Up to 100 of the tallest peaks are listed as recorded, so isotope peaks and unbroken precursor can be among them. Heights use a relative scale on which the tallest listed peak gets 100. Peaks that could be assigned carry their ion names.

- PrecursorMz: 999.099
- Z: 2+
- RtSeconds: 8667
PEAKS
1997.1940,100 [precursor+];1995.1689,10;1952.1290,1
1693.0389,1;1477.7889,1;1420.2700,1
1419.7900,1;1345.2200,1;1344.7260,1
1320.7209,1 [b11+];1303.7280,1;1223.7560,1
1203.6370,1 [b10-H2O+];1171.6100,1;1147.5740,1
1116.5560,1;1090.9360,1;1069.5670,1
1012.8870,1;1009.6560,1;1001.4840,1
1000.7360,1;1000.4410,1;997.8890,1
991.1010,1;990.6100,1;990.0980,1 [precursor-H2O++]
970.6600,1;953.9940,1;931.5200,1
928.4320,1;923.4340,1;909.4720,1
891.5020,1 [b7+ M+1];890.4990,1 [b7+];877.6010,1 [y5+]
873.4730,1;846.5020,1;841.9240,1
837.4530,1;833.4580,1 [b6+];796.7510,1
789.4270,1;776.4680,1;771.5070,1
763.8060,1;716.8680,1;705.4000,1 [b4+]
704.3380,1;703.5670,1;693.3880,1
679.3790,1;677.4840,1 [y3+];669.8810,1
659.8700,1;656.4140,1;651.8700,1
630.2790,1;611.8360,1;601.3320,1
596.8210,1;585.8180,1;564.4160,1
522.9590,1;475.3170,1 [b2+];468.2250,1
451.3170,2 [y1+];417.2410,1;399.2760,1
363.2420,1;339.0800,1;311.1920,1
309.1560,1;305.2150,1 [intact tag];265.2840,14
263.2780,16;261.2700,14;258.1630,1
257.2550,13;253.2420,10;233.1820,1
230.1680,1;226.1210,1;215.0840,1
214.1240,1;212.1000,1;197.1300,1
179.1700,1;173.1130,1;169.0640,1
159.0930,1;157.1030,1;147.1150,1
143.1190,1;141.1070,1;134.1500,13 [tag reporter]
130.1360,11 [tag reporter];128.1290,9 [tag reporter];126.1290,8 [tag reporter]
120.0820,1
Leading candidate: [TMTpro]-GIETAGGVMTVLIK[TMTpro]
Match confidence: tentative, 45%
Not ruled out: [TMTpro]-GLETAGGVMTVLIK[TMTpro] (doubtful, 15%)
Mass alone cannot separate the I and L versions.
Precursor neutral mass: 1996.183 Da

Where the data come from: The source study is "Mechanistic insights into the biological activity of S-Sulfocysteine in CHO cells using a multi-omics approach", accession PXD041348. The biological material was derived from Cricetulus griseus. Conditions of this sample: run type: fraction series; strain: CHO-K1 GS; material: cells; extract: tryptic peptides, high pH reversed-phase fraction; fraction: fraction 4. Digestion: trypsin. Instrument of acquisition: timsTOF Pro.